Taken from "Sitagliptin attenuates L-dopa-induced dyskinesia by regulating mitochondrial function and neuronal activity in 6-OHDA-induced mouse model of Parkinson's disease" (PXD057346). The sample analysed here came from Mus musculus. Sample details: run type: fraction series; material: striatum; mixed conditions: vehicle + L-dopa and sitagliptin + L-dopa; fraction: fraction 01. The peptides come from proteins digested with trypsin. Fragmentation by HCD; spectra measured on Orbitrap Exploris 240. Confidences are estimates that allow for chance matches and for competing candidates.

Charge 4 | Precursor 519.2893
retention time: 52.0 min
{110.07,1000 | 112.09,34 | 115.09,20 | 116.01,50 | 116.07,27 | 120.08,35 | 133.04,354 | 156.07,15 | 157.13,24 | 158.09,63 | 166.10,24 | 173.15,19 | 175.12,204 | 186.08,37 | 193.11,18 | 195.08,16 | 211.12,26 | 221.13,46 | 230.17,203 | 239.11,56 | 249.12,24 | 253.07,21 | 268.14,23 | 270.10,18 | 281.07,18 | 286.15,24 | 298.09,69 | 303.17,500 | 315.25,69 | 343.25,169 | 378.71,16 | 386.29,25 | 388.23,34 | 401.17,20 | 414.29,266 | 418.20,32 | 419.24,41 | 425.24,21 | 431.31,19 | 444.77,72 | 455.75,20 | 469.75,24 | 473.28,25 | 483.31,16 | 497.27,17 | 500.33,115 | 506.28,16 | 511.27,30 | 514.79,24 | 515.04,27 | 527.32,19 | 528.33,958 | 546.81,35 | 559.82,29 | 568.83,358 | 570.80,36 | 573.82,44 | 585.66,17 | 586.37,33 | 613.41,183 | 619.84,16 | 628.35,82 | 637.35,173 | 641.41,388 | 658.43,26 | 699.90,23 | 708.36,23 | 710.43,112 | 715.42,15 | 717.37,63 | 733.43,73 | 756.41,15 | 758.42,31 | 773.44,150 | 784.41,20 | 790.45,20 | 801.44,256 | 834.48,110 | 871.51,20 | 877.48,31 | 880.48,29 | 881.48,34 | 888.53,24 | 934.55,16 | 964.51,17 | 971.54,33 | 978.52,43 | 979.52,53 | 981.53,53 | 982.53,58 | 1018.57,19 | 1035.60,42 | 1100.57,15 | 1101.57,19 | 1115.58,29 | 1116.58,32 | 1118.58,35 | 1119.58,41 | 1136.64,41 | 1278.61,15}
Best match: (+229.16)-IANLC(+57.02)HTFIK(+229.16)DGAR (prob. 99%)
Modifications: a TMT 6/10/11-plex tag on the N-terminus, carbamidomethylation on C5 and a TMT 6/10/11-plex tag on K10 | Precursor mass error: -13.4 ppm | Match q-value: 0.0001 | Protein match: Translation initiation factor eIF2B subunit alpha (Eif2b1, Q99LC8) | Position in protein: 111-124 | Species: Mus musculus | Order not fixed by the main ion series: G12-A13
Peak labels:
110.07 → immonium H
528.33 → b3+
303.17 → y3+
641.41 → b4+
568.83 → y8++
133.04 → immonium C(cam)
414.29 → b2+
801.44 → b5+
175.12 → y1+
230.17 → intact tag
613.41 → a4+
637.35 → y9++
343.25 → b1+
773.44 → a5+
500.33 → a3+
628.35 → y9-H2O++
733.43 → int FIK(+229.16)D
444.77 → y6++
315.25 → a1+
298.09 → int C(+57.02)H
717.37 → y10++
158.09 → y1-NH3+
239.11 → int HT
221.13 → int TF-CO
1035.60 → y7+
1136.64 → y8+
186.08 → int AN
120.08 → immonium F
112.09 → immonium R-NH3
388.23 → y5++
586.37 → int IK(+229.16)D
418.20 → y4+
877.48 → b11-H2O++
758.42 → y5-NH3+
511.27 → b7-H2O++
559.82 → y8-H2O++
515.04 → prec-NH3++++
211.12 → int HT-CO
473.28 → int K(+229.16)D
386.29 → a2+
888.53 → y6+
249.12 → int TF
286.15 → y3-NH3+
514.79 → prec-H2O++++
469.75 → b6++
708.36 → y10-H2O++
425.24 → y9+++
871.51 → y6-NH3+
401.17 → y4-NH3+
784.41 → b5-NH3+
1018.57 → y7-NH3+
270.10 → int C(+57.02)H-CO